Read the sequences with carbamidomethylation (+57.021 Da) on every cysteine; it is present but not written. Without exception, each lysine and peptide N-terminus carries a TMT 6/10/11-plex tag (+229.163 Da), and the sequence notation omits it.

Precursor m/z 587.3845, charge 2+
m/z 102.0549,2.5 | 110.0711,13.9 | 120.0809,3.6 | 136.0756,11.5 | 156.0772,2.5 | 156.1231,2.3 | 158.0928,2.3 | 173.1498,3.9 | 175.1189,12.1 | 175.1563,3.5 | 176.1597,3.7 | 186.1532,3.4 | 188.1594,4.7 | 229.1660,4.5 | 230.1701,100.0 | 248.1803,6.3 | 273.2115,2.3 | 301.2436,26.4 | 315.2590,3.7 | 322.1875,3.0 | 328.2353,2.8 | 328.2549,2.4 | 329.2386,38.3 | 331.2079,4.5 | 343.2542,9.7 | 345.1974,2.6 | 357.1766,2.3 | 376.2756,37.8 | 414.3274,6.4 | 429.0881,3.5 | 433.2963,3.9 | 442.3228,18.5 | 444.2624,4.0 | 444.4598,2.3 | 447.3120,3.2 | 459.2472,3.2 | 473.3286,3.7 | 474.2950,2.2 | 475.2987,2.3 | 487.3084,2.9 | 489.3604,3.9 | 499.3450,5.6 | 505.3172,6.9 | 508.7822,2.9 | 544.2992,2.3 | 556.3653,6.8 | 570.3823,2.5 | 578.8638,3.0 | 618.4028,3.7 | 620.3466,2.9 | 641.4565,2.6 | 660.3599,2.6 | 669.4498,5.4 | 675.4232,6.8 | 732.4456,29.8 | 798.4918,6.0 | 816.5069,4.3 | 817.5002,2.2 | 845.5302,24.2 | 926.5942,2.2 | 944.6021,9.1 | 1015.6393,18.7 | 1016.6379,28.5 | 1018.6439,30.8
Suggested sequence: VIGGLEK, probability 0.99
Modifications: only the fixed ones; Formula: C48[13C]8H98N10[15N]2O14; Theoretical neutral mass: 1172.7535 Da; Precursor mass error: +0.8 ppm; Share of listed intensity explained: 57%; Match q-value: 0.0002; Stretches of unproven order: none
Assignments: imm(E) 102.0549 | tag ion 230.1701 | a(1) 301.2436 | b(1) 329.2386 | int GGLE 357.1766 | y(1) 376.2756 | a(2) 414.3274 | b(2) 442.3228 | y(2)-H2O 487.3084 | b(3) 499.3450 | y(2) 505.3172 | b(4) 556.3653 | y(3) 618.4028 | a(5) 641.4565 | b(5) 669.4498 | y(4) 675.4232 | y(5) 732.4456 | b(6) 798.4918 | y(6) 845.5302

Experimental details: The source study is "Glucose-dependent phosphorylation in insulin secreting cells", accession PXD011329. Taxonomy: Rattus norvegicus. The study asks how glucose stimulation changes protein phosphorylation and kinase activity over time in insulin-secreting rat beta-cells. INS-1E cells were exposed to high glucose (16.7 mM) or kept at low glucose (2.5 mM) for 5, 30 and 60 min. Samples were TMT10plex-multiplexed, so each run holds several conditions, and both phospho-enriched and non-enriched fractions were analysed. Recorded for this sample: strain: INS-1E; material: cell lysate; medium: Krebs-Ringer bicarbonate HEPES buffer; multiplexed conditions: high glucose 16.7 mM and low glucose 2.5 mM at 5, 30 and 60 min. Proteins were digested with trypsin. The peptides were measured on LTQ Orbitrap Elite.